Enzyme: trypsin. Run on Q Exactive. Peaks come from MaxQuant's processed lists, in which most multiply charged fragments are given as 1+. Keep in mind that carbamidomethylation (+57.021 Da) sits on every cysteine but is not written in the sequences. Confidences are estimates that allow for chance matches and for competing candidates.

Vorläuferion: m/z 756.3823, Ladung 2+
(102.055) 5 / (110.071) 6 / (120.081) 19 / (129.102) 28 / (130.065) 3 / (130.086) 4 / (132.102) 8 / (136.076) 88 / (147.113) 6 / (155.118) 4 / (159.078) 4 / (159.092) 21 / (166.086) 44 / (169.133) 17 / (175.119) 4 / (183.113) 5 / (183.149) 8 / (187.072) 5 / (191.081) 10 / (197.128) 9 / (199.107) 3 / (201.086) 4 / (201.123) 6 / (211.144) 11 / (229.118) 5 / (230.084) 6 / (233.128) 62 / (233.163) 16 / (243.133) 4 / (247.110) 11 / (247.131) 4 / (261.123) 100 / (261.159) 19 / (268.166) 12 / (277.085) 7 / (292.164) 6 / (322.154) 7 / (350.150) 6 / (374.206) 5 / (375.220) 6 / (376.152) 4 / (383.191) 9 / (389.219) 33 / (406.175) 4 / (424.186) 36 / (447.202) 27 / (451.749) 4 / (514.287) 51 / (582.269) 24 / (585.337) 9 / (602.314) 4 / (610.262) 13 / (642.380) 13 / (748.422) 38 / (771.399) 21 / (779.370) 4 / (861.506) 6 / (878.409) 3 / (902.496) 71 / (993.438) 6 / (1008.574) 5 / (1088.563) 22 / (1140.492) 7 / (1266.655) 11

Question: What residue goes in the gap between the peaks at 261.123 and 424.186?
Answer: Spacing 163.063 -> tyrosine (Y), residue mass 163.063.

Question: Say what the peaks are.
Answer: y1 = 132.102; immonium Y = 136.076; internal-AD-CO = 159.078; immonium W = 159.092; internal-PV-CO = 169.133; internal-AD = 187.072; internal-PV = 197.128; y2-H2O = 229.118; a2 = 233.128; y2 = 247.131; b2 = 261.123; internal-PVA = 268.166; internal-YK = 292.164; internal-YW-CO = 322.154; internal-YW = 350.150; internal-PVAD = 383.191; internal-PYK = 389.219; b3-H2O = 406.175; b3 = 424.186; internal-PYW = 447.202; y8^2+ = 451.749; y5 = 514.287; a4 = 582.269; internal-PYKPV = 585.337; b4 = 610.262; y6 = 642.380; y8 = 902.496; y9 = 1088.563

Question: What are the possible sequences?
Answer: YPYWPYKPVADL (99%)

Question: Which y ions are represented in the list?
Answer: y1, y2, y5, y6, y8 and y9.